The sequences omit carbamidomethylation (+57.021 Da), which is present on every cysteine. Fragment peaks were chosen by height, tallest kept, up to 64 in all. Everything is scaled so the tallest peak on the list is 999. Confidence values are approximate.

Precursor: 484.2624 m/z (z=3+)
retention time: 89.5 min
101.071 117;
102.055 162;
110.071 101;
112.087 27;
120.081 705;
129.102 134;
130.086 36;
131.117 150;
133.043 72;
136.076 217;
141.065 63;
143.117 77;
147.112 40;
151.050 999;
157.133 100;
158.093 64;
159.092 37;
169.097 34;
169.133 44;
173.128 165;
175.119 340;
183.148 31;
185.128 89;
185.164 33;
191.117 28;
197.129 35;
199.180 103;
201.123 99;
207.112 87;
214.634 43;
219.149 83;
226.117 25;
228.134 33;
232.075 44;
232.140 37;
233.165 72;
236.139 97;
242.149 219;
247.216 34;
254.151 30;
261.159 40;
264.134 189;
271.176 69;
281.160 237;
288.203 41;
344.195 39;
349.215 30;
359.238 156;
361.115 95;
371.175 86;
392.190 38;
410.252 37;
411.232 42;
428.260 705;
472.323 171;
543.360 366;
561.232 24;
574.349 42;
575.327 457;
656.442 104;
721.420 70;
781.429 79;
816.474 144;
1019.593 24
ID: TVCAEYAIALALR, probability 0.99
Chemical formula: C64H107N17O19S
Calculated monoisotopic mass: 1449.7650 Da
Share of listed intensity explained: 27%
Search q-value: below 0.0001
Source protein: Exosome RNA helicase MTR4 (MTREX, P42285)
Measured neutral mass: 1449.765 Da
Residues the ladder does not order: T1-V2, C3-A4, Y6-A7
Ions assigned: {"175.119": "y1", "288.203": "y2", "359.238": "y3", "472.323": "y4", "543.360": "y5", "656.442": "y6", "1019.593": "y9", "201.123": "b2", "561.232": "b5", "158.093": "y1-NH3", "271.176": "y2-NH3", "173.128": "a2", "361.115": "int. CAE", "102.055": "imm. E", "112.087": "imm. R-NH3", "133.043": "imm. C(cam)", "136.076": "imm. Y"}

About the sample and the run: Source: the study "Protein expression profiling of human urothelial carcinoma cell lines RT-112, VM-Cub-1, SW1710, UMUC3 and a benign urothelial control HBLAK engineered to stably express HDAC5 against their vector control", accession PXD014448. organism=Homo sapiens. Digestion was done with trypsin. Precursors were fragmented using HCD; instrument: Q Exactive.